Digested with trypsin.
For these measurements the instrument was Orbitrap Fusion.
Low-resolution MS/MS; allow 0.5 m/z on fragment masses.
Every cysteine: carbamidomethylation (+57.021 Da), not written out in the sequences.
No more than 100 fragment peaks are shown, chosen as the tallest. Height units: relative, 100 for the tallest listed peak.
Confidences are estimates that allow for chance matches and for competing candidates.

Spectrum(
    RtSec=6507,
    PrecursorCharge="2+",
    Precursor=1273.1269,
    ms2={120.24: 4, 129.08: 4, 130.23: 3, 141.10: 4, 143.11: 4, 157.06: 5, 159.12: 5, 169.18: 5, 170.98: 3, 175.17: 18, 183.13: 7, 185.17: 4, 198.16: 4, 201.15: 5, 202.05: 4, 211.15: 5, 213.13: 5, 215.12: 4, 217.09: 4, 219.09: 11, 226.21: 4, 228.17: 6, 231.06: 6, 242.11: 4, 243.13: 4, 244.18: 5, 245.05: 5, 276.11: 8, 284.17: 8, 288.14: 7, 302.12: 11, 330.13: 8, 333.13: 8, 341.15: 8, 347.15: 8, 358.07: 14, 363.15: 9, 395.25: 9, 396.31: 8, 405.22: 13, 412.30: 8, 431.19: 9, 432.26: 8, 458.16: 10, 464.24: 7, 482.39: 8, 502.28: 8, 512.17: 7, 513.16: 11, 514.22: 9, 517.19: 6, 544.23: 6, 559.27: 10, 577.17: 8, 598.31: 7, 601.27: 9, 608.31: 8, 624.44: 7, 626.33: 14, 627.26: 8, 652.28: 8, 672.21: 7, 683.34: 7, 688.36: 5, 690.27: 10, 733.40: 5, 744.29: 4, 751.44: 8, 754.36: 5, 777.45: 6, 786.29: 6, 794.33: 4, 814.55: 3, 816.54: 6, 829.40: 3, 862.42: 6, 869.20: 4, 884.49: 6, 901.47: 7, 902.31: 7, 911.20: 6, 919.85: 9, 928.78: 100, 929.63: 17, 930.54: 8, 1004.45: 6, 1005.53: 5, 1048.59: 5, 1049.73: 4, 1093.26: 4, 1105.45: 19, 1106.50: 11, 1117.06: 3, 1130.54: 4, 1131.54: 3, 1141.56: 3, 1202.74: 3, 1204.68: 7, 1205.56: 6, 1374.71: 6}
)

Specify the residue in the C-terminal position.
It is arginine (R).

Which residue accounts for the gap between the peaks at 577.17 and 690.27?
The interval measures 113.10 and matches leucine or isoleucine (L/I), residue mass 113.08.

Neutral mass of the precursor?
The calculation (m/z − 1.00728) × 2 returns 2544.239 Da.

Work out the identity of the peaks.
[(157.06, "y1-H2O+"), (175.17, "y1+"), (213.13, "b2-H2O+"), (231.06, "b2+"), (284.17, "b3-H2O+"), (302.12, "b3+"), (405.22, "y3+"), (431.19, "b4-H2O+"), (559.27, "b6-H2O+"), (577.17, "b6+"), (672.21, "b7-H2O+"), (683.34, "y5+"), (690.27, "b7+"), (754.36, "y6+"), (884.49, "b9+"), (901.47, "y7+"), (928.78, "y17++"), (1048.59, "y8+"), (1105.45, "y9+"), (1106.50, "y9+ isotope"), (1204.68, "y10+"), (1205.56, "y10+ isotope"), (1374.71, "y12+")]

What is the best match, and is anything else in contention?
TEAM(ox)AGLPPLSSGLVGFFAYDMVR (prob. 0.99)

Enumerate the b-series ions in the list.
b2, b3, b6, b7 and b9.

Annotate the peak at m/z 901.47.
m/z 901.47 is labelled y7+, which refers to the last 7 residues (FAYDMVR), charge 1+.

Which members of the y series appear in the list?
y1, y3, y5, y6, y7, y8, y9, y10, y12 and y17.